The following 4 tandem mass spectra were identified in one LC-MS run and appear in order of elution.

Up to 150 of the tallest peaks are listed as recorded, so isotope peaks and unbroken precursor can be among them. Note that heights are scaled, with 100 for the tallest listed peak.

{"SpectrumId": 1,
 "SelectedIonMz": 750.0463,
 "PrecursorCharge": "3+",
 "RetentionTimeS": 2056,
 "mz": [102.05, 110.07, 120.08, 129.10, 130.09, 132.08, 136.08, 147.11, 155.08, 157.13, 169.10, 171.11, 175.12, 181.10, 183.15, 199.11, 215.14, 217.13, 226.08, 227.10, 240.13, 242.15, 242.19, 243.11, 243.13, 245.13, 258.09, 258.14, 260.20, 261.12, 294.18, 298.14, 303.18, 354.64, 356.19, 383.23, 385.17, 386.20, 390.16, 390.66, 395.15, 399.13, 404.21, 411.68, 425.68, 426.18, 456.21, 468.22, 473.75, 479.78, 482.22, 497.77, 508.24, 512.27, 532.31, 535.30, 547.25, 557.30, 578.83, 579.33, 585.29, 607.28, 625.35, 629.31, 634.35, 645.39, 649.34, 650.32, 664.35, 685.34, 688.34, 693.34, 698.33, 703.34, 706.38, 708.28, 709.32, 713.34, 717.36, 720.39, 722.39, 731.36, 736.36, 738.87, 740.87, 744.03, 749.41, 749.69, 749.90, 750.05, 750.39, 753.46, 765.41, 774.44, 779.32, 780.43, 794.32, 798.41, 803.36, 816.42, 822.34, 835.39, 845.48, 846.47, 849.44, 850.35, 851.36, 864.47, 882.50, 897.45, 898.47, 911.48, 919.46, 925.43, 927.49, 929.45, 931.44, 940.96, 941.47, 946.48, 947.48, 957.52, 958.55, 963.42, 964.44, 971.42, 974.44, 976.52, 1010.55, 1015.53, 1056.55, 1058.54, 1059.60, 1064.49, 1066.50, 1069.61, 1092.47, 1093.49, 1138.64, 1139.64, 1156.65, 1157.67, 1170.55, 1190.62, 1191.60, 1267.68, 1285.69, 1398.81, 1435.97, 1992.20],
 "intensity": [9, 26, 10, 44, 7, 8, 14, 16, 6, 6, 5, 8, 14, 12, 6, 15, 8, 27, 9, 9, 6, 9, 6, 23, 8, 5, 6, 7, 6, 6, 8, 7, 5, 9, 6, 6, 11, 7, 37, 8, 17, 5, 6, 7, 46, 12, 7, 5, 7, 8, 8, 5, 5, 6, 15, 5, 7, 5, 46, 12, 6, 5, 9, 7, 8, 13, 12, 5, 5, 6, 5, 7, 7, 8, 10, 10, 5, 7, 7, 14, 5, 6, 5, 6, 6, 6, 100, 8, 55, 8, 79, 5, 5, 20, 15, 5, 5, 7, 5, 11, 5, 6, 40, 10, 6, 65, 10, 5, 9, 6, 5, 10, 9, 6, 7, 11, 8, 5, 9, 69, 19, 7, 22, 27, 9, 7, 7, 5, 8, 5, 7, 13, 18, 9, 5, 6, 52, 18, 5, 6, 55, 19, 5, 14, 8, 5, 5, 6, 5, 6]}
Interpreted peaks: 102.05 Imm-E | 110.07 Imm-H | 129.10 y1-H2O | 130.09 y1-NH3 | 147.11 y1 | 171.11 PT-CO internal | 181.10 PT-H2O internal | 199.11 PT internal | 215.14 TL internal | 227.10 EP internal | 242.19 LK internal | 243.13 LE internal | 258.09 b2 | 258.14 y2-NH3 | 354.64 b6++ | 383.23 PTLA internal | 385.17 PSEA internal | 386.20 y3-H2O | 390.16 b7++ | 390.66 b7++ isotope | 395.15 b3 | 404.21 y3 | 425.68 b8++ | 426.18 b8++ isotope | 456.21 PSEAA internal | 479.78 y8++ | 482.22 b9++ | 512.27 PTLAE internal | 532.31 y4 | 578.83 y10++ | 579.33 y10++ isotope | 625.35 PTLAEL internal | 634.35 y11-H2O++ | 645.39 y5 | 664.35 y18+++ | 708.28 b6 | 744.03 prec-H2O+++ | 774.44 y6 | 779.32 b7 | 845.48 y7 | 850.35 b8 | 927.49 y17++ | 958.55 y8 | 963.42 b9 | 1059.60 y9 | 1092.47 b10 | 1138.64 y10-H2O | 1139.64 y10-NH3 | 1156.65 y10 | 1267.68 y11-H2O | 1285.69 y11
ID: PC(cam)HPSEAALEPTLAELKEQK, 99%
Molecular formula: C97H158N26O33S
Calculated monoisotopic mass: 2247.1205 Da
Bonds covered: 15 of 19

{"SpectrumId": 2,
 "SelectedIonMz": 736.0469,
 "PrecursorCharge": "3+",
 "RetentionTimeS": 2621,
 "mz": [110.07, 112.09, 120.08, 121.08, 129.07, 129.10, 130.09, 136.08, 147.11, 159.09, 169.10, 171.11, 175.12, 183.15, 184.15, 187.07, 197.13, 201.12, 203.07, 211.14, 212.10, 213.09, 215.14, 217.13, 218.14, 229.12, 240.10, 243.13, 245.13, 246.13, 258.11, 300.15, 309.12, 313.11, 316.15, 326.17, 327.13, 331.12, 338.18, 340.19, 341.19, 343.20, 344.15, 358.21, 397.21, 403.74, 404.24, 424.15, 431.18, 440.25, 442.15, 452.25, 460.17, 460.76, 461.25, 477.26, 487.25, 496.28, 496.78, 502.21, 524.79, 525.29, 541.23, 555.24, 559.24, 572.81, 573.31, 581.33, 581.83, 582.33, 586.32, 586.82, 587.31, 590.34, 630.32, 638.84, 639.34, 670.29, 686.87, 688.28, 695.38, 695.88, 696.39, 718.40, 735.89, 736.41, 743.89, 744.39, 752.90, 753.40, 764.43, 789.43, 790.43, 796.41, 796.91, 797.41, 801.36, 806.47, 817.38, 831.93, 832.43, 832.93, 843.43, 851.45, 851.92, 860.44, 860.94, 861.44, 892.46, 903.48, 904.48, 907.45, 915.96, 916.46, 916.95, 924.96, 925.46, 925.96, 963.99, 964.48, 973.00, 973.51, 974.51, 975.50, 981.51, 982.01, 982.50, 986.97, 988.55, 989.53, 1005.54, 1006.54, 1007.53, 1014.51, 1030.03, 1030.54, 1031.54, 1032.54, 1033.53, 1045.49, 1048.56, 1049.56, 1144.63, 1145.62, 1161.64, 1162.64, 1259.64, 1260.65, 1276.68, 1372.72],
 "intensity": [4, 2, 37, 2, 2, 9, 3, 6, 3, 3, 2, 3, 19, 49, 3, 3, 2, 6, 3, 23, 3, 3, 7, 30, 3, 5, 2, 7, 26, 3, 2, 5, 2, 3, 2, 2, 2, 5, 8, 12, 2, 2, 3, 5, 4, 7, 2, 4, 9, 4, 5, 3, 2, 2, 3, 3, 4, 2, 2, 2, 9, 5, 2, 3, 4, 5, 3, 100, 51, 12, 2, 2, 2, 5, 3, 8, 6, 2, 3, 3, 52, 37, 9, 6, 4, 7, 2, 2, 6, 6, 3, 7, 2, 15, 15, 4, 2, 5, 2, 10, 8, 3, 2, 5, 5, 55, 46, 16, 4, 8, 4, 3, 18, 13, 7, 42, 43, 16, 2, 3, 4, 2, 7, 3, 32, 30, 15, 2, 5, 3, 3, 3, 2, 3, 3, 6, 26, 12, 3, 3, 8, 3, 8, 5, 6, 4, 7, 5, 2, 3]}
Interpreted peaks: 112.09 Imm-R-NH3 | 120.08 Imm-F | 121.08 Imm-F isotope | 129.07 GA internal | 136.08 Imm-Y | 171.11 IG internal | 175.12 y1 | 183.15 PL-CO internal | 184.15 PL-CO internal isotope | 187.07 EG internal | 203.07 SD internal | 211.14 PL internal | 215.14 LE-CO internal | 217.13 a2 | 218.14 a2 isotope | 240.10 EGA-H2O internal | 243.13 LE internal | 245.13 b2 | 246.13 b2 isotope | 258.11 EGA internal | 300.15 LEG internal | 316.15 SDL internal | 331.12 GASD internal | 338.18 y2 | 340.19 PLE internal | 341.19 PLE internal isotope | 344.15 DLD internal | 358.21 b3 | 397.21 PLEG internal | 403.74 y6++ | 404.24 y6++ isotope | 431.18 SDLD internal | 452.25 y7-NH3++ | 460.76 y7++ | 477.26 y3-NH3 | 487.25 b4 | 496.28 y8++ | 496.78 y8++ isotope | 524.79 y9++ | 525.29 y9++ isotope | 572.81 y10-NH3++ | 573.31 y10-NH3++ isotope | 581.33 y10++ | 581.83 y10++ isotope | 582.33 y10++ 2nd isotope | 590.34 y4-NH3 | 630.32 y11-NH3++ | 638.84 y11++ | 639.34 y11++ isotope | 686.87 y12-NH3++ | 695.38 y12++ | 695.88 y12++ isotope | 696.39 y12++ 2nd isotope | 718.40 y5-NH3 | 743.89 y13-H2O++ | 744.39 y13-NH3++ | 752.90 y13++ | 753.40 y13++ isotope | 789.43 y6-NH3 | 790.43 y6-NH3 isotope | 796.41 y14++ | 796.91 y14++ isotope | 797.41 y14++ 2nd isotope | 806.47 y6 | 817.38 b8 | 831.93 y15++ | 832.43 y15++ isotope | 832.93 y15++ 2nd isotope | 851.45 y16-H2O++ | 851.92 y16-NH3++ | 860.44 y16++ | 860.94 y16++ isotope | 861.44 y16++ 2nd isotope | 903.48 y7-NH3 | 904.48 y7-NH3 isotope | 915.96 y17-H2O++ | 916.46 y17-H2O++ isotope | 916.95 y17-H2O++ 2nd isotope | 924.96 y17++ | 925.46 y17++ isotope | 925.96 y17++ 2nd isotope | 973.00 y18-NH3++ | 973.51 y18-NH3++ isotope | 974.51 y8-NH3 | 981.51 y18++ | 982.01 y18++ isotope | 982.50 y18++ 2nd isotope | 1030.03 y19++ | 1030.54 y19++ isotope | 1031.54 y9-NH3 | 1032.54 y9-NH3 isotope | 1045.49 b10 | 1048.56 y9 | 1049.56 y9 isotope | 1144.63 y10-NH3 | 1161.64 y10 | 1162.64 y10 isotope | 1259.64 y11-NH3 | 1260.65 y11-NH3 isotope | 1276.68 y11 | 1372.72 y12-NH3
ID: FPLEGASDLDIGANAQLRYR, 99%
Molecular formula: C97H152N28O31
Calculated monoisotopic mass: 2205.1178 Da
Bonds covered: 16 of 19

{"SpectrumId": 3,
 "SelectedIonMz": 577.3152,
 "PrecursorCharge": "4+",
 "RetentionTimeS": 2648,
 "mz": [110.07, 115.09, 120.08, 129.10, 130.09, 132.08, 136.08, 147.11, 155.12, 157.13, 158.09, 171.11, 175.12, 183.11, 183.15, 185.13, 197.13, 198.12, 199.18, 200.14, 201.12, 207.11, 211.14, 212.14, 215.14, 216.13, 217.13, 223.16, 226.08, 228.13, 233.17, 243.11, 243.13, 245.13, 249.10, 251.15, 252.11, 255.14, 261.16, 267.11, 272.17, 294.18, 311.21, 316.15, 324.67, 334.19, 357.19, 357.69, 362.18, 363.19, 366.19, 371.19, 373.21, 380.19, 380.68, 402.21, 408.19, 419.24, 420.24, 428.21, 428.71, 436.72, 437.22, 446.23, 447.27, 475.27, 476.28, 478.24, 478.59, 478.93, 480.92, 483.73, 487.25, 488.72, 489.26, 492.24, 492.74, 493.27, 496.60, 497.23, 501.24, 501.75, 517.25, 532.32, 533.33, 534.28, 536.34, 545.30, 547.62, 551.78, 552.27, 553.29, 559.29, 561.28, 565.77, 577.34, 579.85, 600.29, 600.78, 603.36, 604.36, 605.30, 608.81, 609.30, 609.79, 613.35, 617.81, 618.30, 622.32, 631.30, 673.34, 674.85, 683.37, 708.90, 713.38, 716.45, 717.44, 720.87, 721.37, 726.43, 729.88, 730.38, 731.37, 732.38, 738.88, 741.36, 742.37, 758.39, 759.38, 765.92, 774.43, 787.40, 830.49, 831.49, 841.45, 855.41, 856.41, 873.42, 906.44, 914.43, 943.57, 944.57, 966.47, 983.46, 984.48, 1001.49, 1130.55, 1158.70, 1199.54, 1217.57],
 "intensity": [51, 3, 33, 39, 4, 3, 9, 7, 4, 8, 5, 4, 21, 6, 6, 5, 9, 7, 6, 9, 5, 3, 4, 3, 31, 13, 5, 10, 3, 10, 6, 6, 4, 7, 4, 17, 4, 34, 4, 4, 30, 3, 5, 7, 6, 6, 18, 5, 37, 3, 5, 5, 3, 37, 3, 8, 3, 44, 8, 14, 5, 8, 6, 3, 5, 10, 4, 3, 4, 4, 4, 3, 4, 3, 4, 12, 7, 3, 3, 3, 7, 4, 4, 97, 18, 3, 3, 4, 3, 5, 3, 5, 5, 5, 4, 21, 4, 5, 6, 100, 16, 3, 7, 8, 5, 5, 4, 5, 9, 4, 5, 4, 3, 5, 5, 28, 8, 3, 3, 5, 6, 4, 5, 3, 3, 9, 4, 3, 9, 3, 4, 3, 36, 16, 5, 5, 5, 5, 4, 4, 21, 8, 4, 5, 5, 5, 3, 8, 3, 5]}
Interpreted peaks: 110.07 Imm-H | 120.08 Imm-F | 157.13 LA-CO internal | 158.09 y1-NH3 | 175.12 y1 | 185.13 LA internal | 198.12 SK-H2O internal | 200.14 LN-CO internal | 215.14 a2 | 216.13 SK internal | 223.16 LH-CO internal | 228.13 LN internal | 233.17 LF-CO internal | 243.11 NQ internal | 243.13 b2 | 249.10 EH-H2O internal | 251.15 LH internal | 252.11 HN internal | 255.14 y2-NH3 | 261.16 LF internal | 267.11 EH internal | 272.17 y2 | 362.18 b3-H2O | 363.19 b3-H2O isotope | 371.19 b6-H2O++ | 380.19 b3 | 402.21 y3-NH3 | 419.24 y3 | 420.24 y3 isotope | 428.21 b7-H2O++ | 428.71 b7-H2O++ isotope | 437.22 b7++ | 475.27 b4-H2O | 476.28 b4-H2O isotope | 492.24 b8-H2O++ | 492.74 b8-H2O++ isotope | 493.27 b4 | 501.24 b8++ | 501.75 b8++ isotope | 517.25 HLEH internal | 532.32 y4 | 533.33 y4 isotope | 536.34 y9++ | 565.77 b9-H2O++ | 579.85 y10++ | 603.36 y5 | 604.36 y5 isotope | 609.30 b10-H2O++ | 609.79 b10-NH3++ | 618.30 b10++ | 622.32 b5 | 673.34 b11-H2O++ | 708.90 y12-NH3++ | 716.45 y6 | 729.88 b12-H2O++ | 730.38 b12-H2O++ isotope | 738.88 b12++ | 741.36 b6-H2O | 742.37 b6-H2O isotope | 759.38 b6 | 765.92 y13-NH3++ | 774.43 y13++ | 787.40 b13-NH3++ | 830.49 y7 | 831.49 y7 isotope | 855.41 b7-H2O | 856.41 b7-H2O isotope | 873.42 b7 | 943.57 y8 | 944.57 y8 isotope | 983.46 b8-H2O | 1001.49 b8 | 1130.55 b9-H2O | 1158.70 y10 | 1217.57 b10-H2O
ID: ELHLEHNQFSKLNLALFPR, 99%
Molecular formula: C106H164N30O28
Calculated monoisotopic mass: 2305.2331 Da
Bonds covered: 17 of 18

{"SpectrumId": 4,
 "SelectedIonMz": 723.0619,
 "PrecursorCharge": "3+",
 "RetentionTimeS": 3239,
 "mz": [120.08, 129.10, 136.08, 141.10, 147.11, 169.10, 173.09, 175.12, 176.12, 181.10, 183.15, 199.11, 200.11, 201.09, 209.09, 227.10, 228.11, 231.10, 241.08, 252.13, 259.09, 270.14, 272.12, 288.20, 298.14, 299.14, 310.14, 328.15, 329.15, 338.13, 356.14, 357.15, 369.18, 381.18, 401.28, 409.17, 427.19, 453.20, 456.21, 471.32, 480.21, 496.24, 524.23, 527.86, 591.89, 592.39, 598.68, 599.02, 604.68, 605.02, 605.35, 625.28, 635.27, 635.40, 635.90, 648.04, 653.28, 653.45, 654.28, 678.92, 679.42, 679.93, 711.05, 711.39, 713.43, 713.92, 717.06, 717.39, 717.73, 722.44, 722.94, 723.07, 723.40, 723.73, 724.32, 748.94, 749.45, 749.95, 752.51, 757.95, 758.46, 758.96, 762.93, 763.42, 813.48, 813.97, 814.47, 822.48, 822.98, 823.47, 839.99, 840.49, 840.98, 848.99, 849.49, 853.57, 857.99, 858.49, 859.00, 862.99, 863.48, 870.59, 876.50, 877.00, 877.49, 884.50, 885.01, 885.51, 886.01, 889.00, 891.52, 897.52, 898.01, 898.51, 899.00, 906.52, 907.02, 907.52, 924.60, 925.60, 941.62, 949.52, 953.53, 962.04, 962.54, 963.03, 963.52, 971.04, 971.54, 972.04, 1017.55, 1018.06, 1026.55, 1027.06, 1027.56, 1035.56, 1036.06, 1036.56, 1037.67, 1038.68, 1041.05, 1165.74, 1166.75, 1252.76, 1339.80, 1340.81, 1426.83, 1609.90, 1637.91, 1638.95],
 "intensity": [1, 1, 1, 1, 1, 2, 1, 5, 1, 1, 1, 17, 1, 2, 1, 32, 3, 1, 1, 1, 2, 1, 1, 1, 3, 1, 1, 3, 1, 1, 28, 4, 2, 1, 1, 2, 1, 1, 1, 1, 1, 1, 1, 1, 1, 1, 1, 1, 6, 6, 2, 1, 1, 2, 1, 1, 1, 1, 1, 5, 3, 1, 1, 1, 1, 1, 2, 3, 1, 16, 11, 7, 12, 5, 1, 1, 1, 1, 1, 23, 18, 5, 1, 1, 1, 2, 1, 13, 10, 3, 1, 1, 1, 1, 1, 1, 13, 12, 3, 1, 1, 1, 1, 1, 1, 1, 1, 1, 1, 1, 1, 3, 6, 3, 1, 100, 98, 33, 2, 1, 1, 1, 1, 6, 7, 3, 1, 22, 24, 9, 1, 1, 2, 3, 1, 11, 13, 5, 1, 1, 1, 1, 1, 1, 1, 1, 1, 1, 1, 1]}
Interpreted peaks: 141.10 PA-CO internal | 169.10 PA internal | 173.09 AT internal | 175.12 y1 | 176.12 y1 isotope | 199.11 a2 | 200.11 a2 isotope | 201.09 AE internal | 209.09 b2-H2O | 227.10 b2 | 228.11 b2 isotope | 231.10 EE-CO internal | 241.08 EE-H2O internal | 259.09 EE internal | 272.12 AEA internal | 288.20 y2 | 298.14 EPA internal | 299.14 EPA internal isotope | 328.15 a3 | 329.15 a3 isotope | 338.13 b3-H2O | 356.14 b3 | 357.15 b3 isotope | 369.18 PAEA internal | 401.28 y3 | 427.19 EEPA internal | 453.20 b4 | 456.21 PAEAS internal | 471.32 y8++ | 496.24 a5 | 524.23 b5 | 527.86 y9++ | 591.89 y10++ | 592.39 y10++ isotope | 604.68 y17+++ | 605.02 y17+++ isotope | 605.35 y17+++ 2nd isotope | 625.28 a6 | 635.27 b6-H2O | 635.40 y11++ | 635.90 y11++ isotope | 653.28 b6 | 653.45 y5-NH3 | 654.28 b6 isotope | 678.92 y12++ | 679.42 y12++ isotope | 679.93 y12++ 2nd isotope | 713.43 y13-H2O++ | 713.92 y13-NH3++ | 717.06 prec-H2O+++ | 717.39 prec-NH3+++ | 717.73 prec-NH3+++ isotope | 723.07 prec+++ | 723.40 prec+++ isotope | 723.73 prec+++ 2nd isotope | 748.94 y14-H2O++ | 749.45 y14-H2O++ isotope | 749.95 y14-H2O++ 2nd isotope | 752.51 y6-NH3 | 757.95 y14++ | 758.46 y14++ isotope | 758.96 y14++ 2nd isotope | 813.97 y15-NH3++ | 814.47 y15-NH3++ isotope | 822.48 y15++ | 822.98 y15++ isotope | 823.47 y15++ 2nd isotope | 848.99 y16-H2O++ | 849.49 y16-H2O++ isotope | 857.99 y16++ | 858.49 y16++ isotope | 859.00 y16++ 2nd isotope | 870.59 y7 | 897.52 y17-H2O++ | 898.01 y17-NH3++ | 898.51 y17-NH3++ isotope | 899.00 y17-NH3++ 2nd isotope | 906.52 y17++ | 907.02 y17++ isotope | 907.52 y17++ 2nd isotope | 924.60 y8-NH3 | 925.60 y8-NH3 isotope | 941.62 y8 | 962.04 y18-H2O++ | 962.54 y18-H2O++ isotope | 963.03 y18-H2O++ 2nd isotope | 971.04 y18++ | 971.54 y18++ isotope | 972.04 y18++ 2nd isotope | 1026.55 y19-H2O++ | 1027.06 y19-H2O++ isotope | 1027.56 y19-H2O++ 2nd isotope | 1035.56 y19++ | 1036.06 y19++ isotope | 1036.56 y19++ 2nd isotope | 1165.74 y10-NH3 | 1166.75 y10-NH3 isotope | 1252.76 y11-NH3 | 1339.80 y12-NH3 | 1340.81 y12-NH3 isotope | 1426.83 y13-NH3
ID: PEEPAEASSSQIATVLRLLR, 90%
Molecular formula: C93H159N27O32
Calculated monoisotopic mass: 2166.1644 Da
Bonds covered: 15 of 19

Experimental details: The sample: run type: standard. Fragmentation type: HCD. Origin: chemical peptide synthesis.